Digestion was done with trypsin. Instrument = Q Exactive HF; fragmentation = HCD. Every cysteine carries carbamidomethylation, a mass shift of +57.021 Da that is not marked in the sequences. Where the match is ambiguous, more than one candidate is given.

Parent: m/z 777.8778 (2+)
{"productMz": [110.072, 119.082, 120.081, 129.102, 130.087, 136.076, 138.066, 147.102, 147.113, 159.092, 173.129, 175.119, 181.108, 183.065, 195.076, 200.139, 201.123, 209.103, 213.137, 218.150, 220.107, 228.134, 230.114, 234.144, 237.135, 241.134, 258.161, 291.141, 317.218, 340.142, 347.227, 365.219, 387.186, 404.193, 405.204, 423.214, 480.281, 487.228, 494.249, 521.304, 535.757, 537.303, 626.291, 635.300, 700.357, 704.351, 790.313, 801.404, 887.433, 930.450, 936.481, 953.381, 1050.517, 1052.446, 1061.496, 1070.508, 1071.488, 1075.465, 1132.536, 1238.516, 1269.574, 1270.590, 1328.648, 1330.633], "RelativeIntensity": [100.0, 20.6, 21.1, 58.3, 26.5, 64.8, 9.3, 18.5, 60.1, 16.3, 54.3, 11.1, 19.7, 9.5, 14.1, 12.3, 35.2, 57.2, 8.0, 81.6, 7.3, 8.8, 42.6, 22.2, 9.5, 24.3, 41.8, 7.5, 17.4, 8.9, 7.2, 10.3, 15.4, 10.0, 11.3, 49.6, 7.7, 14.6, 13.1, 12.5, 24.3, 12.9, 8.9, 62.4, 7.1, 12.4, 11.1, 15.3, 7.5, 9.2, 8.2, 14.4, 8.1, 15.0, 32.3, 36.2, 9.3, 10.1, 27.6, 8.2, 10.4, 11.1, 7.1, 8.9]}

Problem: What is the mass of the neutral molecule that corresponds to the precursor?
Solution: Using (m/z − 1.00728) × 2, the mass is 1553.741 Da.

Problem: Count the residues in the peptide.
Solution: A total of 13 residues.

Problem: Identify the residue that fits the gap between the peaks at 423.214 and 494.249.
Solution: Spacing 71.035 -> alanine (A), residue mass 71.037.

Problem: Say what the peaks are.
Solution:
- 110.072: immonium H
- 218.150: y_2
- 136.076: immonium Y
- 635.300: y_11++
- 147.113: y_1
- 129.102: y_1-H2O
- 209.103: int(HA)
- 423.214: b_3
- 258.161: a_2
- 201.123: y_2-NH3
- 1061.496: y_9
- 1132.536: y_10
- 130.087: y_1-NH3
- 181.108: int(HA-CO)
- 317.218: y_3
- 159.092: immonium W
- 494.249: b_4
- 537.303: y_5
- 200.139: y_2-H2O
- 405.204: b_3-H2O
- 1075.465: b_9
- 237.135: int(VH)
- 930.450: y_8
- 340.142: int(HAM)
- 626.291: y_11-H2O++
- 480.281: y_4

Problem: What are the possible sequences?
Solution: WVHAMETYGYVAK
Probability: 0.99

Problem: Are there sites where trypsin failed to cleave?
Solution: None.

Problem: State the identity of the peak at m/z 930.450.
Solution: The ion y_8 gives the peak at m/z 930.450; it corresponds to the last 8 residues (ETYGYVAK), charge 1+.